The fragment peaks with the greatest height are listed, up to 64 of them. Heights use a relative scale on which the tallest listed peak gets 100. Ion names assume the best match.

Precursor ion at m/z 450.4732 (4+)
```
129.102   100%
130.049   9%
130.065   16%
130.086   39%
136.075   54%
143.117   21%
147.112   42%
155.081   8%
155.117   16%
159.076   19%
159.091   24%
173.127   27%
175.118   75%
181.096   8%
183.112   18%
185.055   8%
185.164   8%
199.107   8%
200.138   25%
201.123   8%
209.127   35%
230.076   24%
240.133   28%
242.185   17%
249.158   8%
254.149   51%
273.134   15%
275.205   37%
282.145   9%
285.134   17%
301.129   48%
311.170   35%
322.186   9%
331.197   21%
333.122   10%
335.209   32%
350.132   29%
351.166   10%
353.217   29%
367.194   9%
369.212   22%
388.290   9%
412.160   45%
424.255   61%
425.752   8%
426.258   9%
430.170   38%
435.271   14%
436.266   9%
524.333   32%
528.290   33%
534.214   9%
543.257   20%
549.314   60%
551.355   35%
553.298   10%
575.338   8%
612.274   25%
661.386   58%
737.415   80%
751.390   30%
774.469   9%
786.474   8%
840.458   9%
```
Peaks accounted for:
y1-H2O 129.102
y1-NH3 130.086
immonium Y 136.075
y1 147.112
b2-H2O 240.133
y2 275.205
y8³⁺ 322.186
int(GEY) 350.132
b3-H2O 353.217
y6²⁺ 369.212
y3 388.290
b4-H2O 424.255
y7²⁺ 425.752
y4 551.355
b5-H2O 553.298
y6 737.415
Candidate sequences:
1. EKLAEC(mmts)DNIGEYIKK, probability 0.99
Mods: methylthio (MMTS) blocking on C6
Elemental formula: C77H127N19O26S2
Monoisotopic mass: 1797.8641 Da
Precursor error: -0.2 ppm
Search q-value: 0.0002
Source protein: Dihydroxy-acid dehydratase, mitochondrial (ILV3, P39522)
Location: 253-267
Protein's organism: Saccharomyces cerevisiae
Measured neutral mass: 1797.864 Da
Stretches of unproven order: E1-D7, G10-E11

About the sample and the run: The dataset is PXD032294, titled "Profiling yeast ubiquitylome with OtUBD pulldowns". Species: Saccharomyces cerevisiae. Experimental condition: material: whole cell lysate, affinity pulldown eluate; medium: YPD; time: mid-exponential phase. Protease used: trypsin. Measurements were performed with Q Exactive as the instrument.